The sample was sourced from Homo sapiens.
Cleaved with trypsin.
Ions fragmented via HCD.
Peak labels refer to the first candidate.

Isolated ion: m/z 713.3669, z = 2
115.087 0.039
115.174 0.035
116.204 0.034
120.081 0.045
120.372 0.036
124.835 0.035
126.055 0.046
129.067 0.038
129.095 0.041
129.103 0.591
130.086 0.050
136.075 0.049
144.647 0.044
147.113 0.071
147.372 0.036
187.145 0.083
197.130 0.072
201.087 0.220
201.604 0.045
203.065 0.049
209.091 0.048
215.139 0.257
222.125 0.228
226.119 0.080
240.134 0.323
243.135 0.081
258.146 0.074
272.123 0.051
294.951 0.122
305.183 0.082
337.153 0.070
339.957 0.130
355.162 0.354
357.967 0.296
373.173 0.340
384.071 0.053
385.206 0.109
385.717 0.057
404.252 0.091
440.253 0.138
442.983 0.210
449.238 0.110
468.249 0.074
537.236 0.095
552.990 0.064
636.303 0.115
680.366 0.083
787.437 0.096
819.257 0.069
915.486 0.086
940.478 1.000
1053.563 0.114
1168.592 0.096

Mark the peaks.
120.081 [imm F], 129.103 [y1-18], 130.086 [y1-17], 136.075 [imm Y], 147.113 [y1], 240.134 [b2-18], 258.146 [b2], 305.183 [y3], 355.162 [b3-18], 373.173 [b3], 404.252 [y4], 468.249 [b4-18], 537.236 [internal PYFE], 636.303 [internal PYFEV], 680.366 [y6], 940.478 [y8], 1053.563 [y9], 1168.592 [y10]

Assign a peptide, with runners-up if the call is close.
EKDIPYFEVSAK [very strong]